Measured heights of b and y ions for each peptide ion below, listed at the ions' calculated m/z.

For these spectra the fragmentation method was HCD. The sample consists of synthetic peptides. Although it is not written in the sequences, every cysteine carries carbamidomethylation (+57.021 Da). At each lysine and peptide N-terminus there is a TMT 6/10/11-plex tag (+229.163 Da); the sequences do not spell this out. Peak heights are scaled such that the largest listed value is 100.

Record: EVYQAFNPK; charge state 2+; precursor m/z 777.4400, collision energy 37
359.21 <67> = b1;
376.28 <19> = y1;
458.28 <43> = b2;
473.33 <100> = y2;
587.37 <18> = y3;
598.34 <3> = y8++;
621.34 <29> = b3;
734.44 <11> = y4;
749.40 <41> = b4;
805.48 <14> = y5;
820.44 <34> = b5;
933.54 <6> = y6;
967.51 <16> = b6;
1081.55 <18> = b7;
1096.60 <7> = y7;
1178.60 <1> = b8;
1195.67 <3> = y8

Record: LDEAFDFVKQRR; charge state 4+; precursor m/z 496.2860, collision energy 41
175.12 <52> = y1;
230.14 <1> = y3++;
272.85 <2> = y4+++;
305.87 <3> = y5+++;
331.22 <2> = y2;
343.25 <17> = b1;
354.90 <71> = y6+++;
393.24 <3> = y7+++;
408.77 <5> = y4++;
442.26 <10> = y8+++;
458.28 <99> = b2;
459.28 <20> = y3;
465.94 <6> = y9+++;
508.95 <4> = y10+++;
531.84 <28> = y6++;
547.30 <1> = y11+++;
587.32 <100> = b3;
589.35 <14> = y7++;
658.36 <51> = b4;
662.89 <9> = y8++;
698.41 <5> = y9++;
762.93 <4> = y10++;
805.43 <7> = b5;
820.44 <8> = y11++;
826.46 <2> = b10++;
920.46 <27> = b6;
1067.52 <2> = b7;
1166.59 <1> = b8

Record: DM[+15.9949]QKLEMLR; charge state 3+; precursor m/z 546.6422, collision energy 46
175.12 <100> = y1;
288.20 <9> = y2;
345.20 <35> = b1;
419.24 <29> = y3;
489.28 <7> = b4++;
492.23 <2> = b2;
509.82 <5> = y6++;
545.82 <2> = b5++;
548.29 <10> = y4;
573.85 <7> = y7++;
610.34 <3> = b6++;
661.37 <12> = y5;
732.40 <2> = b8++

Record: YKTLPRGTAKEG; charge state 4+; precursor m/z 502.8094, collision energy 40
375.75 <16> = b2++;
393.23 <9> = b1;
406.60 <21> = b6+++;
425.60 <5> = b7+++;
426.27 <56> = b3++;
482.82 <100> = b4++;
522.80 <16> = y8++;
531.34 <7> = b5++;
539.33 <16> = y11+++;
562.34 <33> = y3;
579.35 <9> = y9++;
629.87 <28> = y10++;
633.38 <28> = y4;
723.95 <9> = b9++;
734.42 <7> = y5;
791.45 <28> = y6;
808.50 <5> = y11++

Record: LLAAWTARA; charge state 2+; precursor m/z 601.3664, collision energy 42
246.16 <14> = y2;
317.19 <14> = y3;
343.25 <84> = b1;
418.24 <9> = y4;
456.34 <45> = b2;
527.38 <64> = b3;
556.84 <9> = b8++;
598.41 <100> = b4;
604.32 <14> = y5;
675.36 <21> = y6;
746.39 <22> = y7;
784.49 <19> = b5;
859.48 <30> = y8;
885.54 <9> = b6;
956.58 <4> = b7

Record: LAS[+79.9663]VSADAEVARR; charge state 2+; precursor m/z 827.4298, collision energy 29
175.12 <100> = y1;
331.22 <7> = y2;
343.25 <41> = b1;
402.26 <4> = y3;
414.29 <31> = b2;
501.33 <19> = y4;
701.41 <61> = y6;
816.43 <4> = y7;
953.45 <12> = b7;
974.50 <9> = y9;
1073.57 <11> = y10;
1479.74 <5> = b12

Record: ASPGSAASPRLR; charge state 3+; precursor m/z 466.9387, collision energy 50
175.12 <44> = y1;
271.18 <12> = y4++;
288.20 <13> = y2;
301.21 <47> = b1;
314.70 <2> = y5++;
350.22 <11> = y6++;
385.74 <2> = y7++;
388.24 <100> = b2;
429.25 <2> = y8++;
457.76 <3> = y9++;
485.29 <2> = b3;
506.29 <8> = y10++;
541.36 <5> = y4;
542.31 <39> = b4;
549.80 <2> = y11++;
628.39 <2> = y5;
629.35 <27> = b5;
699.43 <4> = y6;
700.38 <7> = b6;
770.46 <2> = y7;
771.42 <1> = b7;
857.50 <2> = y8;
914.52 <3> = y9;
1011.57 <1> = y10

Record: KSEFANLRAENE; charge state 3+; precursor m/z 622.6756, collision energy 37
148.06 <11> = y1;
262.10 <14> = y2;
294.22 <18> = b1++;
337.73 <13> = b2++;
402.26 <68> = b3++;
475.79 <35> = b4++;
511.31 <38> = b5++;
568.33 <100> = b6++;
587.43 <6> = b1;
618.28 <7> = y5;
624.87 <32> = b7++;
731.37 <8> = y6;
845.41 <10> = y7;
916.45 <17> = y8;
1063.52 <18> = y9;
1135.65 <3> = b6;
1192.56 <3> = y10;
1279.59 <12> = y11

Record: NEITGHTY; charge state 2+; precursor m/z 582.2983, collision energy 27
182.08 <3> = y1;
283.13 <17> = y2;
344.21 <1> = b1;
420.19 <5> = y3;
441.24 <71> = b6++;
473.26 <6> = b2;
477.21 <3> = y4;
491.76 <100> = b7++;
578.26 <3> = y5;
586.34 <11> = b3;
687.39 <13> = b4;
691.34 <1> = y6;
744.41 <50> = b5;
881.47 <19> = b6

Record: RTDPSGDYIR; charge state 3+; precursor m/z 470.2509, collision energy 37
175.12 <10> = y1;
193.64 <3> = b1++;
244.16 <3> = b2++;
288.20 <2> = y2;
301.68 <100> = b3++;
451.27 <12> = y3;
479.74 <14> = b7++;
561.27 <2> = b8++;
566.29 <1> = y4;
602.35 <2> = b3;
623.31 <4> = y5;
710.35 <4> = y6;
807.40 <34> = y7;
958.48 <2> = b7

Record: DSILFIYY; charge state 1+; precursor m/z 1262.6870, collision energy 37
345.14 <1> = y2;
345.20 <19> = b1;
432.23 <63> = b2;
545.31 <80> = b3;
658.40 <100> = b4;
805.47 <49> = b5;
918.55 <6> = b6